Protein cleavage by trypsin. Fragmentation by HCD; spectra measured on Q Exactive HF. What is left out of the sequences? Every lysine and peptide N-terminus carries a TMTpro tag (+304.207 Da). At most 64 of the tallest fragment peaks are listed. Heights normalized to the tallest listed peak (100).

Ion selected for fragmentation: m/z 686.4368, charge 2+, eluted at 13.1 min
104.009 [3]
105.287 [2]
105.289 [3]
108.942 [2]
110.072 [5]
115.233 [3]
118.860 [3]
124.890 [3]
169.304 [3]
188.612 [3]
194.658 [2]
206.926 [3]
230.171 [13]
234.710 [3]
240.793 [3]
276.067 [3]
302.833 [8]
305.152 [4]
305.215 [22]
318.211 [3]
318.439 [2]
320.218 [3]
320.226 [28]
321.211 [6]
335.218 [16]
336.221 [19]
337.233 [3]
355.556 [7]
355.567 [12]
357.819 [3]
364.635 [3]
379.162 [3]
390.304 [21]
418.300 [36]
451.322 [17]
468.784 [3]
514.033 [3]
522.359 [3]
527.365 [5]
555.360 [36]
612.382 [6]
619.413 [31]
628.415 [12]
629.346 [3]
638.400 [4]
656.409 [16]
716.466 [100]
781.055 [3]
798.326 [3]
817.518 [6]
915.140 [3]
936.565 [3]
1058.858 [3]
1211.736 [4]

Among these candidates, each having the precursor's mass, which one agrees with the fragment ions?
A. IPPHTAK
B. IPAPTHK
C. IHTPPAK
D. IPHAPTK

Answer: C
For the b and y ions, the match counts are 3 for A, 2 for B, 8 for C and 2 for D.

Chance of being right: 0.99
Labelled peaks: 451.322 (y(1)+), 522.359 (y(2)+), 619.413 (y(3)+), 716.466 (y(4)+), 817.518 (y(5)+), 418.300 (b(1)+), 555.360 (b(2)+), 656.409 (b(3)+), 936.565 (y(6)-H2O+), 468.784 (y(6)-H2O++), 638.400 (b(3)-H2O+), 390.304 (a(1)+), 527.365 (a(2)+), 628.415 (a(3)+), 110.072 (immonium H), 305.215 (intact tag)